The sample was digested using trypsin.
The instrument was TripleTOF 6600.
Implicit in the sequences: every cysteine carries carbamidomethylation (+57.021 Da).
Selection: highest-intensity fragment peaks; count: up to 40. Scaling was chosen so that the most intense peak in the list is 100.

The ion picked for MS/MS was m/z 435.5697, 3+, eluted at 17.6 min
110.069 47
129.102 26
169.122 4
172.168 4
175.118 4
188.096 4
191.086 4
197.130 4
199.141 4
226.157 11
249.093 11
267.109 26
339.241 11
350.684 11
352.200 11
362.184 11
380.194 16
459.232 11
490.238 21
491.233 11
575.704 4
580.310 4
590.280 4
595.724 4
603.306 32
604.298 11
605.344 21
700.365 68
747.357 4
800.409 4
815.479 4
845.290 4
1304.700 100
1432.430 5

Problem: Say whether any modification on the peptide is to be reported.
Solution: Negative.

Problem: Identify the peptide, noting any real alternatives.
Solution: HELPKPIDAER
Match confidence: 99%

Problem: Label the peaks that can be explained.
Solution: 110.069 = immonium H; 175.118 = y1; 226.157 = PK internal; 267.109 = b2; 339.241 = LPK internal; 350.684 = y6(2+); 352.200 = a3; 362.184 = b3-18; 380.194 = b3; 459.232 = b4-18; 603.306 = y5; 605.344 = b5; 700.365 = y6; 815.479 = b7; 1304.700 = precursor

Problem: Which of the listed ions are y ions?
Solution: y1, y5 and y6.